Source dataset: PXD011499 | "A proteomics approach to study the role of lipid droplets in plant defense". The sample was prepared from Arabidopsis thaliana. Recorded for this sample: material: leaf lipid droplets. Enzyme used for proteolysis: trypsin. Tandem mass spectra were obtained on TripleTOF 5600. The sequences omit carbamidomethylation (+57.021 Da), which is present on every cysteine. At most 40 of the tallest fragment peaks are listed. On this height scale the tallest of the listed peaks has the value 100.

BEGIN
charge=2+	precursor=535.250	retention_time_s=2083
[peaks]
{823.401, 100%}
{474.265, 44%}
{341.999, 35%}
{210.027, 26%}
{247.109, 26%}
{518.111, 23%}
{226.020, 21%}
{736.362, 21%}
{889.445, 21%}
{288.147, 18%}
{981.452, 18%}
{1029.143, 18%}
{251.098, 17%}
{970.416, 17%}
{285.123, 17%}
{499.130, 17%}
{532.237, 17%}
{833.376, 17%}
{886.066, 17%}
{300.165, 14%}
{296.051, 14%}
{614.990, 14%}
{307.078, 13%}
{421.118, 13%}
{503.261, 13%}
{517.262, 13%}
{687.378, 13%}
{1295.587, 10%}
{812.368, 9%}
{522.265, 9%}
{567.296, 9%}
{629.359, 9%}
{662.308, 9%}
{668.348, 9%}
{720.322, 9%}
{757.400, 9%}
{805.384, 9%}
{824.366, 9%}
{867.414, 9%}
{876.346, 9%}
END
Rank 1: VM(ox)SFDPTTR
Reliability: 98%
Modifications: oxidation on M2 | Formula: C45H72N12O16S | Monoisotopic mass: 1068.4910 Da | Bonds covered: 4 of 8 | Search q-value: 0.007 | Species: Arabidopsis thaliana
Interpreted peaks: y4+ (474.27) | y6+ (736.36) | y7+ (823.40) | y8+ (970.42) | b2+ (247.11) | y7-H2O+ (805.38) | b5-CH4SO+ (532.24)